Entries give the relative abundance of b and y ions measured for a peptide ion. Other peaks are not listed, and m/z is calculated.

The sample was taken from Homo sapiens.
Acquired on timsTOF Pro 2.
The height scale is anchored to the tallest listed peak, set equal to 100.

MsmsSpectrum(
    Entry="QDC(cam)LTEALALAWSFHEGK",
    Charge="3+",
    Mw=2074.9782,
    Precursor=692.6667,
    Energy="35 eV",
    peaks=[(333.1768, 68, "y3"), (445.7114, 100, "y7²⁺"), (470.2358, 39, "y4"), (481.2299, 16, "y8²⁺"), (537.7720, 43, "y9²⁺"), (573.2905, 71, "y10²⁺"), (617.3042, 14, "y5"), (618.2552, 47, "b5"), (704.3362, 34, "y6"), (890.4155, 27, "y7"), (931.4189, 58, "b8"), (961.4526, 95, "y8"), (1074.5367, 13, "y9"), (1145.5739, 67, "y10"), (1329.6949, 43, "y12")]
)

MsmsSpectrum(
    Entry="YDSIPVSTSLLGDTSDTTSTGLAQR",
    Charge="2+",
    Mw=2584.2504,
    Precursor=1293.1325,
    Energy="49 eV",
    peaks=[(479.2137, 27, "b4"), (487.2987, 86, "y4"), (544.3202, 22, "y5"), (732.3999, 80, "y7"), (934.4952, 100, "y9"), (1063.5306, 22, "b10"), (1136.5542, 43, "y11"), (1237.6019, 20, "y12"), (1352.6288, 78, "y13"), (1449.7108, 88, "b14")]
)

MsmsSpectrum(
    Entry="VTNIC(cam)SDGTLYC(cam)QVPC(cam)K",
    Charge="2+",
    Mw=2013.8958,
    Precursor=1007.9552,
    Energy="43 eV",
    peaks=[(315.1663, 48, "b3"), (404.1962, 100, "y3"), (428.2504, 51, "b4"), (503.2646, 44, "y4"), (588.2810, 50, "b5"), (631.3232, 11, "y5"), (790.3400, 36, "b7"), (791.3539, 54, "y6"), (954.4172, 22, "y7"), (1061.4932, 34, "b10"), (1067.5012, 27, "y8"), (1168.5490, 27, "y9"), (1224.5565, 28, "b11"), (1225.5704, 11, "y10"), (1340.5973, 11, "y11"), (1427.6294, 23, "y12"), (1512.6458, 12, "b13"), (1587.6600, 22, "y13"), (1611.7141, 10, "b14")]
)

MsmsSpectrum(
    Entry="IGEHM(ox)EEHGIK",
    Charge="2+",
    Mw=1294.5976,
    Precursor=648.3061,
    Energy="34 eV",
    peaks=[(260.1969, 52, "y2"), (317.2183, 60, "y3"), (437.2143, 100, "b4"), (454.2773, 30, "y4"), (584.2497, 27, "b5"), (712.3624, 35, "y6"), (842.3349, 54, "b7"), (859.3978, 51, "y7"), (979.3938, 49, "b8"), (996.4567, 32, "y8"), (1036.4153, 30, "b9"), (1182.5208, 68, "y10")]
)

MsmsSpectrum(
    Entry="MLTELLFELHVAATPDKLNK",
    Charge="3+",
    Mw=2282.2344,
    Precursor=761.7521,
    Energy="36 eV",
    peaks=[(245.1318, 21, "b2"), (346.1795, 20, "b3"), (374.2398, 48, "y3"), (475.2221, 45, "b4"), (479.2718, 69, "y9²⁺"), (502.3347, 36, "y4"), (588.3062, 84, "b5"), (597.3355, 26, "y11²⁺"), (617.3617, 49, "y5"), (653.8775, 44, "y12²⁺"), (701.3902, 11, "b6"), (714.4145, 73, "y6"), (718.3988, 46, "y13²⁺"), (734.8970, 12, "b13²⁺"), (791.9330, 75, "y14²⁺"), (815.4622, 29, "y7"), (848.4586, 30, "b7"), (848.4750, 87, "y15²⁺"), (886.4993, 100, "y8"), (905.0171, 78, "y16²⁺"), (955.5082, 47, "b17²⁺"), (957.5364, 12, "y9"), (969.5384, 51, "y17²⁺"), (1012.0503, 21, "b18²⁺"), (1020.0622, 63, "y18²⁺"), (1056.6047, 39, "y10"), (1076.6042, 41, "y19²⁺"), (1193.6637, 21, "y11"), (1306.7478, 13, "y12"), (1326.7126, 22, "b11"), (1435.7904, 11, "y13")]
)

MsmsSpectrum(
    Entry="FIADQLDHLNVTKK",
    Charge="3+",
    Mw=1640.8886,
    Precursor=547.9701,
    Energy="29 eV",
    peaks=[(261.1598, 22, "b2"), (275.2078, 43, "y2"), (332.1969, 23, "b3"), (376.2554, 24, "y3"), (475.3239, 45, "y4"), (534.3140, 45, "y9²⁺"), (575.2824, 20, "b5"), (589.3668, 8, "y5"), (598.3433, 39, "y10²⁺"), (655.8568, 13, "y11²⁺"), (691.3754, 100, "y12²⁺"), (702.4509, 19, "y6"), (747.9174, 36, "y13²⁺"), (803.3934, 8, "b7"), (839.5098, 20, "y7"), (954.5367, 10, "y8")]
)

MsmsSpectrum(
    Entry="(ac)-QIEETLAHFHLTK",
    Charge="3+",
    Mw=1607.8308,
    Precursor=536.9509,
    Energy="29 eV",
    peaks=[(361.2445, 34, "y3"), (391.7190, 94, "y6²⁺"), (427.2376, 40, "y7²⁺"), (498.3035, 100, "y4"), (534.3035, 95, "y9²⁺"), (598.8248, 64, "y10²⁺"), (645.3719, 11, "y5"), (663.3461, 78, "y11²⁺"), (782.4308, 30, "y6"), (853.4679, 13, "y7"), (966.5519, 26, "y8"), (1067.5996, 25, "y9"), (1196.6422, 13, "y10")]
)

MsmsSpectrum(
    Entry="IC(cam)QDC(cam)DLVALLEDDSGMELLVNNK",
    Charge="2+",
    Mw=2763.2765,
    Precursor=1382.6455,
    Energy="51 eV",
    peaks=[(375.1987, 40, "y3"), (474.2671, 100, "y4"), (587.3511, 82, "y5"), (700.4352, 49, "y6"), (905.3492, 42, "b7"), (1004.4176, 95, "b8"), (1017.5397, 82, "y9"), (1188.5388, 18, "b10"), (1430.6654, 56, "b12"), (1463.6682, 22, "y13")]
)

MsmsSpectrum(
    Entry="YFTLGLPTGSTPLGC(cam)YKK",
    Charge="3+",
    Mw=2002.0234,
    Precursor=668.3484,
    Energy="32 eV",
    peaks=[(311.1390, 43, "b2"), (412.1867, 21, "b3"), (433.2336, 54, "y7²⁺"), (483.7575, 47, "y8²⁺"), (527.2735, 31, "y9²⁺"), (582.2922, 9, "b5"), (598.3018, 21, "y4"), (606.3081, 20, "y11²⁺"), (654.8345, 100, "y12²⁺"), (655.3232, 62, "y5"), (695.3763, 16, "b6"), (711.3765, 9, "y13²⁺"), (739.8872, 40, "y14²⁺"), (768.4073, 30, "y6"), (792.4291, 50, "b7"), (846.9531, 58, "y16²⁺"), (865.4600, 50, "y7"), (966.5077, 50, "y8"), (1053.5398, 31, "y9"), (1110.5612, 28, "y10"), (1211.6089, 38, "y11"), (1235.6306, 9, "b12"), (1308.6616, 27, "y12")]
)

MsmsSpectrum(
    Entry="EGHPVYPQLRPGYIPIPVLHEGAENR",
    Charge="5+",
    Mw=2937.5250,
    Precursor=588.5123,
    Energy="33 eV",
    peaks=[(324.1302, 23, "b3"), (406.6859, 57, "y7²⁺"), (421.1830, 90, "b4"), (454.7167, 58, "b8²⁺"), (489.2416, 34, "y4"), (520.2514, 50, "b5"), (546.2631, 53, "y5"), (561.2885, 100, "y10²⁺"), (666.3464, 30, "b12²⁺"), (675.3057, 51, "y6"), (683.3148, 27, "b6"), (747.8781, 11, "b13²⁺"), (812.3646, 26, "y7"), (925.4486, 12, "y8"), (1007.5491, 11, "b18²⁺"), (1024.5171, 28, "y9"), (1121.5698, 65, "y10")]
)

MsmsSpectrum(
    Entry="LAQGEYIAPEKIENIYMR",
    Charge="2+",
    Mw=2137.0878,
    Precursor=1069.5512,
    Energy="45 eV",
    peaks=[(499.2511, 94, "b5"), (582.3068, 28, "y4"), (662.3144, 47, "b6"), (696.3497, 100, "y5"), (846.4356, 100, "b8"), (1066.5714, 47, "y8"), (1292.6667, 79, "y10"), (1363.7039, 23, "y11")]
)